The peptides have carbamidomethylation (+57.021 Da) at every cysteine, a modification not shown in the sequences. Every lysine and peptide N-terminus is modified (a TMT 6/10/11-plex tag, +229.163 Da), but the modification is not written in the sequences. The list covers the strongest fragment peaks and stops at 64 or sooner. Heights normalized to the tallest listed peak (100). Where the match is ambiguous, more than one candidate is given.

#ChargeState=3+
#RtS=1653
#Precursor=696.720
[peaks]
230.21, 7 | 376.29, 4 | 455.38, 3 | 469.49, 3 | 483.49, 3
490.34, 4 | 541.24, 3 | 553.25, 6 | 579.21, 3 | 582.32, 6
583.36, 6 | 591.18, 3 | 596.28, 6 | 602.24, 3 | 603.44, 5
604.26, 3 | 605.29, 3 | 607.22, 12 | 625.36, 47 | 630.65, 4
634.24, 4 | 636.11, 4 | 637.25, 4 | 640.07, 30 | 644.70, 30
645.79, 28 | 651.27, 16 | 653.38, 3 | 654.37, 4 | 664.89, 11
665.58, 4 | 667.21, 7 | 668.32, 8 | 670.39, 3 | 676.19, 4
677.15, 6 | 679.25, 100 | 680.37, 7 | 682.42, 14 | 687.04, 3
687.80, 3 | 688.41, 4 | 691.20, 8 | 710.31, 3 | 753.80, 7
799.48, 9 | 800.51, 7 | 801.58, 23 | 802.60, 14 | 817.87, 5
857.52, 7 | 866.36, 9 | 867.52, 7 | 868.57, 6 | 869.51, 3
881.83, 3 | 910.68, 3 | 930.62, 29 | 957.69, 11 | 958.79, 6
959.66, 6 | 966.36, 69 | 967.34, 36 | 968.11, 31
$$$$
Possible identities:
  PQQSESSASRPTLNK (very high)
Mods: only the fixed ones
Molecular formula: C82[13C]8H152N24[15N]2O30
Matched intensity: 16%
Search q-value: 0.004
Species: Homo sapiens
Fragment matches: b10++ at 644.70 | y5+ at 801.58 | y5+ 13C at 802.60 | y6+ at 957.69 | b5+ at 799.48 | y6+ 13C at 958.79 | y3+ at 603.44 | y2+ at 490.34 | y1+ at 376.29 | b2+ at 455.38 | b4+ at 670.39

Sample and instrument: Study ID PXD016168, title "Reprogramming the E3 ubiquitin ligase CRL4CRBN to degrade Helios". Sample organism: Homo sapiens. The sample: run type: fraction series; strain: Jurkat; material: cells; health: T-cell acute lymphoblastic leukemia cell line; time: 4 hours; tmt channels: vehicle (DMSO) x3, ALV1 1 µM, ALV2 1 µM; fraction: 24. Peptides were produced with trypsin as the protease. MS2 spectra: CID, acquired on Orbitrap Fusion Lumos. Fragment masses are of low resolution, good to about 0.5 m/z.